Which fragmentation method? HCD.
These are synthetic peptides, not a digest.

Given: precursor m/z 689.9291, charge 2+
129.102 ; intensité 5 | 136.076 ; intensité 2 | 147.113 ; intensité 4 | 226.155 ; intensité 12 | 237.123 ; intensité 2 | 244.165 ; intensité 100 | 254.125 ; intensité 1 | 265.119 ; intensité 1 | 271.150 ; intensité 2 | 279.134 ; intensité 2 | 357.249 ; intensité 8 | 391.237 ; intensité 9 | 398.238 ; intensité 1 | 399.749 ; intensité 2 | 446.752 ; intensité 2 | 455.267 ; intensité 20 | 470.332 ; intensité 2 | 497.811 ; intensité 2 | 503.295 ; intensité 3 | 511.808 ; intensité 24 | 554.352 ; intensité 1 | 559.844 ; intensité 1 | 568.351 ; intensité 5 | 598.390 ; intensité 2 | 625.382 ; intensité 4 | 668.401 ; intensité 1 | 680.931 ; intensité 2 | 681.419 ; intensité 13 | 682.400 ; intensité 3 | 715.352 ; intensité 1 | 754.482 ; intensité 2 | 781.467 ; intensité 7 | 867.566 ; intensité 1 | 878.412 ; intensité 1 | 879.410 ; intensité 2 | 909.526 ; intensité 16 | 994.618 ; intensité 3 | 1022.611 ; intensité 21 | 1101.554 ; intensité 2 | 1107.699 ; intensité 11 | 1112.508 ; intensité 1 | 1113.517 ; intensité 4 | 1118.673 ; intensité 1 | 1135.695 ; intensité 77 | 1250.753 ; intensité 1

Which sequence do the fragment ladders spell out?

Charge 2+ and m/z 689.9291 put the neutral mass of the precursor at 1377.844 Da.

y series, read from the C-terminus, starting from water plus a proton (19.018):
y1 147.113: +128.095 = K
y2 244.165: +97.052 = P
y3 357.249: +113.084 = L/I
y4 470.332: +113.083 = L/I
y5 598.390: +128.058 = Q
y ion 754.482: +156.092 = possibly R, or G + V
y ion 867.566: +113.084 = L/I
MH+ minus the last y ion: 511.28 = an unread stretch

Take a proton (1.007) as the start and read the b series from the N-terminus:
b2 271.150: +270.143 = possibly N + R
b ion 625.382: +354.232 = an unread stretch
b ion 682.400: +57.018 = G
b ion 781.467: +99.067 = V
b ion 909.526: +128.059 = Q
b ion 1022.611: +113.085 = L/I
b ion 1135.695: +113.084 = L/I
What remains between the final b ion and the whole peptide (MH+, less water)? 225.15 = possibly K + P

Joining the ladders at b 271.150 and y 867.566: 241.14 = possibly L/I + Q

These singly charged ions give only part of the sequence: (270.143 Da)(241.14 Da)LGVQLLPK. L is written for L/I.

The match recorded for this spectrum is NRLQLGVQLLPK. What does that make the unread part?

270.143 Da is NR, whose residues add up to 270.144.
241.14 Da is LQ, whose residues add up to 241.143.
Calculated mass 1377.846 Da; observed 1377.844 Da.

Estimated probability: 99%
Fragment annotation:
  129.102 y1-H2O
  147.113 y1
  226.155 y2-H2O
  244.165 y2
  254.125 b2-NH3
  271.150 b2
  357.249 y3
  391.237 b7++
  398.238 int. QLGV
  446.752 b8-NH3++
  455.267 b8++
  470.332 y4
  503.295 b9-NH3++
  511.808 b9++
  568.351 b10++
  598.390 y5
  625.382 b5
  681.419 precursor-NH3++
  682.400 b6
  754.482 y7
  781.467 b7
  867.566 y8
  909.526 b8
  994.618 a9
  1022.611 b9
  1107.699 a10
  1118.673 b10-NH3
  1135.695 b10